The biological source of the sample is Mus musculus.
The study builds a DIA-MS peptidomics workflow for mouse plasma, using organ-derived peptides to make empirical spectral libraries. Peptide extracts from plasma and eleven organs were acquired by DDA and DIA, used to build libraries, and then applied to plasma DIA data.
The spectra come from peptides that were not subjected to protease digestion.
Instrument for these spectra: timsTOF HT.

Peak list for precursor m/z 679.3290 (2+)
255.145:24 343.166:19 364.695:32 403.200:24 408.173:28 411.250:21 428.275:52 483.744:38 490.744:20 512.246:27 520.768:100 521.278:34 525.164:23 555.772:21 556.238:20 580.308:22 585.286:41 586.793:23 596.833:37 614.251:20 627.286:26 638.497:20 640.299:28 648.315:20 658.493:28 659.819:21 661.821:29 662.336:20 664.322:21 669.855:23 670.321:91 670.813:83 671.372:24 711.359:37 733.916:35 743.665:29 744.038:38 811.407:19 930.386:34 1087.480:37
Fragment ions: y_3 (428.275); y_6^2 (364.695); y_10^2 (520.768); y_11^2 (585.286); b_10 (930.386); y_2-17 (255.145); y_3-17 (411.250); y_6-17 (711.359); y_9-17^2 (483.744); p-18^2 (670.321); p-17^2 (670.813); int(PGTGQD) (556.238)
Likeliest peptide: STEGPGTGQDRPR (0.90)
PTMs: none
Formula: C53H88N20O22
Theoretical neutral mass: 1356.6382 Da
Precursor mass error: +3.9 ppm
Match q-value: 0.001
Protein match: Sterol 26-hydroxylase, mitochondrial (Cyp27a1, Q9DBG1)
Species: Mus musculus